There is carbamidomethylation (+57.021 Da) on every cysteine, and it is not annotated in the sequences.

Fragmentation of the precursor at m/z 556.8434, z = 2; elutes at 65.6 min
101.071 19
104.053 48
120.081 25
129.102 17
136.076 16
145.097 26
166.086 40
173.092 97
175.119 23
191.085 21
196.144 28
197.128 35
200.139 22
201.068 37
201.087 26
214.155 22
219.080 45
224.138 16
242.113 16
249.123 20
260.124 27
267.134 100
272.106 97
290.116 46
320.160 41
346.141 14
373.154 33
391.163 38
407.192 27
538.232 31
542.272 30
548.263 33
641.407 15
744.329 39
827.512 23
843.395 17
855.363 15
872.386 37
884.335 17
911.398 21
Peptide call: ATISVLQKPR
Confidence in the match: 45%
Next best: none of these [55%]
Observed mass: 1111.672 Da
Peak assignments:
101.071 19 imm. Q
104.053 48 ?
120.081 25 ?
129.102 17 ?
136.076 16 ?
145.097 26 a2
166.086 40 ?
173.092 97 b2
175.119 23 y1
191.085 21 ?
196.144 28 ?
197.128 35 ?
200.139 22 ?
201.068 37 ?
201.087 26 ?
214.155 22 ?
219.080 45 ?
224.138 16 ?
242.113 16 ?
249.123 20 ?
260.124 27 ?
267.134 100 ?
272.106 97 ?
290.116 46 ?
320.160 41 ?
346.141 14 ?
373.154 33 ?
391.163 38 ?
407.192 27 ?
538.232 31 ?
542.272 30 ?
548.263 33 ?
641.407 15 y5
744.329 39 ?
827.512 23 y7
843.395 17 ?
855.363 15 ?
872.386 37 ?
884.335 17 ?
911.398 21 ?

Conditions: Sample source (organism): Homo sapiens. Sample details: material: brain tissue; clinical group: idiopathic Parkinson's disease. Proteins were digested with trypsin. Precursors were fragmented using HCD; instrument: Q Exactive HF.